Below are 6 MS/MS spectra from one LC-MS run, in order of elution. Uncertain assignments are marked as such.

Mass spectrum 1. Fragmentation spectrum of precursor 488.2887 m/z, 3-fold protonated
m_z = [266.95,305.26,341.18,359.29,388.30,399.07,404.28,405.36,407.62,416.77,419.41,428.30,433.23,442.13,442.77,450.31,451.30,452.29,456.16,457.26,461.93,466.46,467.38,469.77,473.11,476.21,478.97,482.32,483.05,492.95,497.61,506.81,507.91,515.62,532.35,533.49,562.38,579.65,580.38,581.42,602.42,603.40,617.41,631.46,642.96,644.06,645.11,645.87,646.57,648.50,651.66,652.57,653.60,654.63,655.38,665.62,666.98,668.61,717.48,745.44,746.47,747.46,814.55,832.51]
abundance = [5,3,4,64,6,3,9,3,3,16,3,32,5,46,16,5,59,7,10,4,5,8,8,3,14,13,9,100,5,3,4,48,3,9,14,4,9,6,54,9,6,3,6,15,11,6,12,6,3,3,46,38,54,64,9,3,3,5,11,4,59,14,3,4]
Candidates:
#1 [TMTpro]-VQVN[Deamidated]HEK[TMTpro], almost certain
Precursor mass error: +0.4 ppm
Backbone bonds with an ion: 6 of 6
From protein: Hexokinase-1 (HK1, P19367)
What each peak is:
- y3++, 359.29
- b1, 404.28
- b1 M+1, 405.36
- y4++, 416.77
- b5++, 442.13
- y1, 451.30
- y1 M+1, 452.29
- y5++, 466.46
- prec-H2O+++, 482.32
- b6++, 506.81
- b2, 532.35
- b2 M+1, 533.49
- y2-H2O, 562.38
- y2, 580.38
- y2 M+1, 581.42
- b3, 631.46
- y3, 717.48
- b4, 746.47
- b4 M+1, 747.46
- y4, 832.51

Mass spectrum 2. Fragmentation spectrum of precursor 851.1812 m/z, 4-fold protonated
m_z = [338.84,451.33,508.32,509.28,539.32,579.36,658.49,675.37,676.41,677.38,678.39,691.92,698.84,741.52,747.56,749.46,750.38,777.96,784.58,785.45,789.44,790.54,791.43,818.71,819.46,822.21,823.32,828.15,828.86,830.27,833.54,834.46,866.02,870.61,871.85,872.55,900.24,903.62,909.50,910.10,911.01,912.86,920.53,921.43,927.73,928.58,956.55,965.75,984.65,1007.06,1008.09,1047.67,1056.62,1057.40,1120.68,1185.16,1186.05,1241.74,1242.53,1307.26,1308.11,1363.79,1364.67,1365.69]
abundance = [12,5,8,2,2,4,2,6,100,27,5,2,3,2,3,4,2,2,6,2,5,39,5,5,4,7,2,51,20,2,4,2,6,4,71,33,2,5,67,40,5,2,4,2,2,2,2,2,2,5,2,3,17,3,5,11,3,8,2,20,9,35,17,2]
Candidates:
#1 [TMTpro]-GGPPGQFHDNAN[Deamidated]GGQN[Deamidated]GTVQEIMIPAGK[TMTpro], highly likely
#2 [TMTpro]-GGPPGQFHDN[Deamidated]ANGGQN[Deamidated]GTVQEIMIPAGK[TMTpro], less likely
Precursor mass error: -0.3 ppm
Backbone bonds with an ion: 13 of 27
From protein: Far upstream element-binding protein 2 (KHSRP, Q92945)
What each peak is (top candidate):
- y4++, 338.84
- y1, 451.33
- y2, 508.32
- y2 M+1, 509.28
- y3, 579.36
- y4, 676.41
- y4 M+1, 677.38
- b11++, 691.92
- b12++, 749.46
- y5, 789.44
- b15++, 870.61
- y6, 920.53
- y6 M+1, 921.43
- b18++, 1007.06
- b19++, 1056.62
- b20++, 1120.68
- b21++, 1185.16
- b22++, 1241.74
- b23++, 1307.26
- b24++, 1363.79

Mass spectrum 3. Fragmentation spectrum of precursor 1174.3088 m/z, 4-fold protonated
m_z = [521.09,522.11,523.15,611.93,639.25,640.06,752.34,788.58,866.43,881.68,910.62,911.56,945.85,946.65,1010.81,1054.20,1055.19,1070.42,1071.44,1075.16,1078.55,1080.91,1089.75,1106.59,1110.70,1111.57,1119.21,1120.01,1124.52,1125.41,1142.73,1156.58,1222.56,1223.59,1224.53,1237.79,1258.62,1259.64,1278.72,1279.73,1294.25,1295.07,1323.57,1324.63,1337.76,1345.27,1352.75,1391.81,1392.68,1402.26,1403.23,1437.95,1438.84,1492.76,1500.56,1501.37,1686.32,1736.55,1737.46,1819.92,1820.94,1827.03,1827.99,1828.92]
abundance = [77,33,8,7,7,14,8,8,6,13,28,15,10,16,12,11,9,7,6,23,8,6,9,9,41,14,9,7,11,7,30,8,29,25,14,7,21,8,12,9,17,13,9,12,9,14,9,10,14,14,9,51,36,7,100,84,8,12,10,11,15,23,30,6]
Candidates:
#1 [TMTpro]-K[TMTpro]EPDAEPAEGEEEEAQPAATDAPNGDLTPEMILSMMDR as its M+1 isotope, highly likely
#2 [TMTpro]-K[TMTpro]EPDAEPAEGEEEEAQPAATDAPN[Deamidated]GDLTPEMILSMMDR, less likely
Backbone bonds with an ion: 15 of 37
From protein: Transcriptional repressor CTCF (CTCF, P49711)
What each peak is (top candidate):
- y10++, 611.93
- y5, 639.25
- b6++, 640.06
- y6, 752.34
- b9++, 788.58
- b2, 866.43
- b11++, 881.68
- y16++, 910.62
- y17++ or b12++, 945.85
- b13++, 1010.81
- y19++, 1054.20
- b14++, 1075.16
- b4, 1078.55
- y20++, 1089.75
- b15++, 1110.70
- y10, 1222.56
- y10 M+1, 1223.59
- y23++, 1237.79
- b18++, 1258.62
- b6, 1278.72
- b6 M+1, 1279.73
- b19++, 1294.25
- y11, 1323.57
- y25++, 1337.76
- y26++ or b21++, 1402.26
- b22++, 1437.95
- b28++, 1736.55
- y16, 1819.92
- y16 M+1, 1820.94

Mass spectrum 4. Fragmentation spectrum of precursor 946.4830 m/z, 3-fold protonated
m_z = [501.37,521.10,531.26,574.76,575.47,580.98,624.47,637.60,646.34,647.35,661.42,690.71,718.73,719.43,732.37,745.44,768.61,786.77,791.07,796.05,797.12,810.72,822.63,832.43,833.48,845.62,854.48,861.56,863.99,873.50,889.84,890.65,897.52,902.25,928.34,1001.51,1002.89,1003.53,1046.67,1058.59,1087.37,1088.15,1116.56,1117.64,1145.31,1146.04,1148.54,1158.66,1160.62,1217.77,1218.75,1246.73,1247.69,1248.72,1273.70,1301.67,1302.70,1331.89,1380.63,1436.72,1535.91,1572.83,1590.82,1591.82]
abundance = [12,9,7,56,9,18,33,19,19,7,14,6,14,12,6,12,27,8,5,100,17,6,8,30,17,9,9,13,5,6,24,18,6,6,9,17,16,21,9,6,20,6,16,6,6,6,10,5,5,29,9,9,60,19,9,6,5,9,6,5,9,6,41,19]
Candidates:
#1 [TMTpro]-IENPN[Deamidated]QFVPLYTDPQEVLEMR, highly likely
#2 [TMTpro]-IEN[Deamidated]PNQFVPLYTDPQEVLEMR, less likely
Precursor mass error: -0.2 ppm
Backbone bonds with an ion: 7 of 20
From protein: Beta-adducin (ADD2, P35612)
What each peak is (top candidate):
- y8++ or b6++, 501.37
- y4-NH3, 531.26
- b8++, 624.47
- b3, 661.42
- y11++, 690.71
- y13++, 796.05
- y14++, 845.62
- b12++, 861.56
- b5, 873.50
- y8 or b6, 1001.51
- y9, 1116.56
- y9 M+1, 1117.64
- y19++, 1146.04
- b7, 1148.54
- b8, 1247.69
- b8 M+1, 1248.72
- y11, 1380.63
- y13-H2O, 1572.83
- y13, 1590.82
- y13 M+1, 1591.82

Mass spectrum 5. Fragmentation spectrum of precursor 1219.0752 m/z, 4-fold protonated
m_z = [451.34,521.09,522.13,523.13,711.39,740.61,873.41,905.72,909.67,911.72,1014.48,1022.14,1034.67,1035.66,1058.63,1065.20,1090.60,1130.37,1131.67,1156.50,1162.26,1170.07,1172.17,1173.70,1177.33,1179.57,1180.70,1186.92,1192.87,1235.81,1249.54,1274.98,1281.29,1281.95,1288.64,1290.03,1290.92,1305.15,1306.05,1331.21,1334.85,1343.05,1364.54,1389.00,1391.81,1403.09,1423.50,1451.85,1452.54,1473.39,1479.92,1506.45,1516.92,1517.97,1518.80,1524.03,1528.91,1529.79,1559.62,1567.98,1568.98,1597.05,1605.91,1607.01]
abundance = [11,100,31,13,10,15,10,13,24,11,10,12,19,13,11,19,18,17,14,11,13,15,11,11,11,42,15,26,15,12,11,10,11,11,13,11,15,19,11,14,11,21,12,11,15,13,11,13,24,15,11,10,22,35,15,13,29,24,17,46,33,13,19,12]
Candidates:
#1 [TMTpro]-MAYQEYPNSQNWPEDTNFC[Carbamidomethyl]FQPEQ[Deamidated]VVDPIQTDPFK[TMTpro] as its M+1 isotope, less likely
#2 [TMTpro]-MAYQEYPNSQ[Deamidated]NWPEDTNFC[Carbamidomethyl]FQPEQVVDPIQTDPFK[TMTpro] as its M+1 isotope, less likely
What each peak is (top candidate):
- y1, 451.34
- b6, 1090.60
- y17++, 1177.33
- b17++, 1186.92
- y8, 1249.54
- b22-H2O++, 1517.97
- y23++, 1528.91

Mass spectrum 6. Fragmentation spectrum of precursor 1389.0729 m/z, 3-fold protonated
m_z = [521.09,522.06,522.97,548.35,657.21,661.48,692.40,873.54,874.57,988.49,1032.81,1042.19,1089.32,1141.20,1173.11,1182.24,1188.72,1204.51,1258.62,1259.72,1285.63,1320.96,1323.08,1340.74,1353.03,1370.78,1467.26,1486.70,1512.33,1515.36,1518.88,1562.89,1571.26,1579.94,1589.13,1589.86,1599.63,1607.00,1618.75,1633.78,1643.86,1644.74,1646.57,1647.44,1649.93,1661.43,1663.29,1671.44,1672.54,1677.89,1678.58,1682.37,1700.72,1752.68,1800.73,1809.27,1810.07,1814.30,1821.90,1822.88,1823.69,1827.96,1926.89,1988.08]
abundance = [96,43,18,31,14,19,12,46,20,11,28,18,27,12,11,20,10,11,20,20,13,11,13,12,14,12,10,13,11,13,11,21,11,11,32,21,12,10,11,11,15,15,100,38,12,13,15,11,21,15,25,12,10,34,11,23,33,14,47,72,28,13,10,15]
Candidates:
#1 [TMTpro]-SGPGGGLVEEGELIEVVHLPLEGAQAFADDPDIPK[TMTpro] as its M+1 isotope, highly likely
Backbone bonds with an ion: 12 of 34
From protein: Uridine diphosphate glucose pyrophosphatase NUDT14 (NUDT14, O95848)
What each peak is:
- y2, 548.35
- y3, 661.48
- y5, 873.54
- y5 M+1, 874.57
- y6, 988.49
- b18++, 1032.81
- y17-H2O++, 1042.19
- b19++, 1089.32
- b22++ or y34+++, 1258.62
- b24++, 1323.08
- b13, 1486.70
- b29-H2O++, 1579.94
- b29++, 1589.13
- y27++, 1618.75
- b30++, 1646.57
- b32++, 1752.68
- b33++, 1809.27
- y32++, 1810.07
- b16, 1827.96
- b17, 1926.89
- y16, 1988.08

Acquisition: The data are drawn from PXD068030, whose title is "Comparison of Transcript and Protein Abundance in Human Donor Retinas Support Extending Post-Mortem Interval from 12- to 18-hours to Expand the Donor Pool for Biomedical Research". Sample origin: Homo sapiens. Sample conditions: material: retina (macular punch inferior to fovea); mixed in multiplex: post-mortem interval 12 h and 18 h, 7 donors; fraction: high pH fraction 22% acetonitrile. For digestion, trypsin was used. The peptide ions were fragmented by CID; the mass spectrometer was Orbitrap Eclipse. The fragment scans are low resolution (about ±0.5 m/z).